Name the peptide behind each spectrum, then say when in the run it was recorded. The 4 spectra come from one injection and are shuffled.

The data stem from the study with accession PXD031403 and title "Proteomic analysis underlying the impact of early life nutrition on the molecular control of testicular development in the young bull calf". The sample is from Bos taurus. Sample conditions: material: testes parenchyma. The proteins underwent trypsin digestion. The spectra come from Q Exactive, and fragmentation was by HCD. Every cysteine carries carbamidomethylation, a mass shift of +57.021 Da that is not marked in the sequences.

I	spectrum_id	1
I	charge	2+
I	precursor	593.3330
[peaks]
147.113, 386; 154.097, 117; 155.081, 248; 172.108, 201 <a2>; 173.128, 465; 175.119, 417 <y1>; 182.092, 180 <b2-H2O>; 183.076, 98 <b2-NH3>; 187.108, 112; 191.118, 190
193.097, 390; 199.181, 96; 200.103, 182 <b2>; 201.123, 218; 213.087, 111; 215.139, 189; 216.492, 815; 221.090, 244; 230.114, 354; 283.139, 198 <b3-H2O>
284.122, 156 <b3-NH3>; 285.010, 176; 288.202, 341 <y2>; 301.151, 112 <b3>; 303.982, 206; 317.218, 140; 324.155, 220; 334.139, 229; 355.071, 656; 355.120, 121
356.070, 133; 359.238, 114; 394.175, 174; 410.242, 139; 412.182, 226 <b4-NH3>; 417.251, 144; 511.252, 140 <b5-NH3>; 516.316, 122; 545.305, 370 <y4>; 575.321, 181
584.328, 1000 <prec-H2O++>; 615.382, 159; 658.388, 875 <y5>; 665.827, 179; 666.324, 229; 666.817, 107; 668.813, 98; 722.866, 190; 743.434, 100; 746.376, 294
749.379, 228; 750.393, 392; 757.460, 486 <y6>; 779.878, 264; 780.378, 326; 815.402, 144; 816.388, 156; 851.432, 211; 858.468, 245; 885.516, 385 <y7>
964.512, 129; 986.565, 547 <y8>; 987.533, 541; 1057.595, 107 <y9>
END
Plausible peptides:
- QATQVLQEIR	0.99
Recorded at 50.8 min

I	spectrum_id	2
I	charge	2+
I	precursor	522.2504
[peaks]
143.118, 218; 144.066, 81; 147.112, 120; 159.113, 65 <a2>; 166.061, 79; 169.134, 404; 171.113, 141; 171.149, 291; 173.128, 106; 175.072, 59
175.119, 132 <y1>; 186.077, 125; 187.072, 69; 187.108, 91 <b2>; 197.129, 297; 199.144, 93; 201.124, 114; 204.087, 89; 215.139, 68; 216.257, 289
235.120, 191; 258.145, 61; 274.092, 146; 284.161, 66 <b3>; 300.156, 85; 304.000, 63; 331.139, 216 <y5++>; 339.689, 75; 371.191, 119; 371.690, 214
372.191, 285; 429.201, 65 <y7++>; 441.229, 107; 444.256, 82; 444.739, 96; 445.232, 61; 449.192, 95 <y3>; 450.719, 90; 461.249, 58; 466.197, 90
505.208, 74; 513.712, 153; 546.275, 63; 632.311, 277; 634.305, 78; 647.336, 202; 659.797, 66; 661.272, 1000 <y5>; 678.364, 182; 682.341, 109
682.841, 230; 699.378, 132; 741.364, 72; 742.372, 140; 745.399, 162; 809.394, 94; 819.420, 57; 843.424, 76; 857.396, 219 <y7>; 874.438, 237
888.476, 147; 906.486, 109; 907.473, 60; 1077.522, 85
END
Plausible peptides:
- VSPVPDNCR	0.95
Looks chimeric with: AVELGNGQTR [z=2] - 171.11 -> b2; 300.16 -> b3; 461.25 -> y4; 632.31 -> y6; 745.40 -> y7; 874.44 -> y8
Recorded at 23.5 min

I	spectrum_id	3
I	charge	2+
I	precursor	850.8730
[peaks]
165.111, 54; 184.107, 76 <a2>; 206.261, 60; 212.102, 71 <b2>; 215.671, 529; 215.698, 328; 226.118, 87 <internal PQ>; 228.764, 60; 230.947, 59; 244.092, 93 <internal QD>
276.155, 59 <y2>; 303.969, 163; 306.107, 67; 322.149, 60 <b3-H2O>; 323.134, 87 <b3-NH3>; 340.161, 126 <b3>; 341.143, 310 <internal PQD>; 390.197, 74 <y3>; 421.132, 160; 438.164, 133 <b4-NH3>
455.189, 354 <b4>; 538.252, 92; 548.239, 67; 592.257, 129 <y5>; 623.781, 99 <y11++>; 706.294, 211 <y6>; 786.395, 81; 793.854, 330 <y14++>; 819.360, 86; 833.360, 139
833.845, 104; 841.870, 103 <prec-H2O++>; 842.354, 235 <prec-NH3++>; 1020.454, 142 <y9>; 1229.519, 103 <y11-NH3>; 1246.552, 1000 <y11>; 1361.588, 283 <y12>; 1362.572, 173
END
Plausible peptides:
- NPQDPESNINSDNEK	0.99
Recorded at 22.8 min

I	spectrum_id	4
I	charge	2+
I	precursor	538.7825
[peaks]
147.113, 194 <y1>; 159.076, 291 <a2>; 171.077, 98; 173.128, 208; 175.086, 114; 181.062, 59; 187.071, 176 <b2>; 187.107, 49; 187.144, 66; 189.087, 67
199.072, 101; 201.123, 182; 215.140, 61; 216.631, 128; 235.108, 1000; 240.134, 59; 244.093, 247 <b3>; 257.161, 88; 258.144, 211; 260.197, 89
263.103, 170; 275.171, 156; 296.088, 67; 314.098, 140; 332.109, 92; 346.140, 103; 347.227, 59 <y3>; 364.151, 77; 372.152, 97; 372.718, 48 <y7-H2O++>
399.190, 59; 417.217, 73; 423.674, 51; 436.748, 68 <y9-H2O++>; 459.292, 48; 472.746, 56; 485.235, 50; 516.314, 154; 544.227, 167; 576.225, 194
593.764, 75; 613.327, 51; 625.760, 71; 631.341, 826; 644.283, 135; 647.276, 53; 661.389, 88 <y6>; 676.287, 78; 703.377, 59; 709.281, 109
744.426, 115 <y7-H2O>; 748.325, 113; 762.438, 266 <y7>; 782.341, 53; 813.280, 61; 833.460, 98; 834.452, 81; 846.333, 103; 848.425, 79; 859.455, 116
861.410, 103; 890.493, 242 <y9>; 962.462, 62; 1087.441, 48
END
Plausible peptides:
- DAGATNSITVK	0.99
Recorded at 27.6 min